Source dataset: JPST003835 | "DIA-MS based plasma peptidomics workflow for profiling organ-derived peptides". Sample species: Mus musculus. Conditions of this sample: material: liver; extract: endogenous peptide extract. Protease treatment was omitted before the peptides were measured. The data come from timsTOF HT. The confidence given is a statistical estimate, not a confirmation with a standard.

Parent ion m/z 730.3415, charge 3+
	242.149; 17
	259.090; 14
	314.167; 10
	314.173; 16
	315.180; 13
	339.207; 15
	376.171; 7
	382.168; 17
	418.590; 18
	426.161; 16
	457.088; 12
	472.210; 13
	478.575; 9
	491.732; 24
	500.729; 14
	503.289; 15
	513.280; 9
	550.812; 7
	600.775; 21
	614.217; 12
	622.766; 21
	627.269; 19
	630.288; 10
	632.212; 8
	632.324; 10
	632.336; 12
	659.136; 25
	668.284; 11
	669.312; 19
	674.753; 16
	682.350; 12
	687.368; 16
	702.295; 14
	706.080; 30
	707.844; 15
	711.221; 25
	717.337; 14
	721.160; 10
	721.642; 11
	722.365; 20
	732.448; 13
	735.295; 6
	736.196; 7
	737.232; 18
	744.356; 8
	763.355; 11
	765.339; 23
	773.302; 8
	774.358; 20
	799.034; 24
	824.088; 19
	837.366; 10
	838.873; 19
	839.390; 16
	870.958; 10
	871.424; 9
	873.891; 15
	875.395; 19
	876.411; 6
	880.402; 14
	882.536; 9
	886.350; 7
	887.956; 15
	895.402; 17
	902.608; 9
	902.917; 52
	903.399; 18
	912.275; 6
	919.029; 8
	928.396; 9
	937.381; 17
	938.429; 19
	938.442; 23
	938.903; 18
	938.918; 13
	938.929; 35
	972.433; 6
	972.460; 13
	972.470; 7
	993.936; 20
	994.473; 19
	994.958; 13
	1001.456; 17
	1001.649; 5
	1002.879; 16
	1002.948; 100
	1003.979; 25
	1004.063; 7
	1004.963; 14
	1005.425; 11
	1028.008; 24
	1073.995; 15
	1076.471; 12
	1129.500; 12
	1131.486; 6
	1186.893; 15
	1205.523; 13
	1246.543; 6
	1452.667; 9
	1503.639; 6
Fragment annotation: 503.289 = y4, 632.324 = y5 +E, 876.411 = y7 +DE, 1005.425 = y8 +E, 1076.471 = y9 +A, 1205.523 = y10 +E, 774.358 = y13 2+ +DVK, 838.873 = y14 2+ +E, 902.917 = y16 2+ +GA, 938.429 = y17 2+ +A, 1002.948 = y18 2+ +E, 314.173 = b3 +AIE, 972.433 = b18 2+, 744.356 = y6-NH3, 707.844 = y12-H2O 2+, 765.339 = y13-H2O 2+, 993.936 = y18-H2O 2+
Match: AIEAGAEDVKEAEDEEEKNL [99%]
Mods: none
Calculated mass: 2188.0019 Da
Error: +0.3 ppm
Intensity explained: 24%
Bonds covered: 12 of 19
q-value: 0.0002
Stretches of unproven order: A1-I2, G5-A6, D8-K10, D14-E15, E17-K18, N19-L20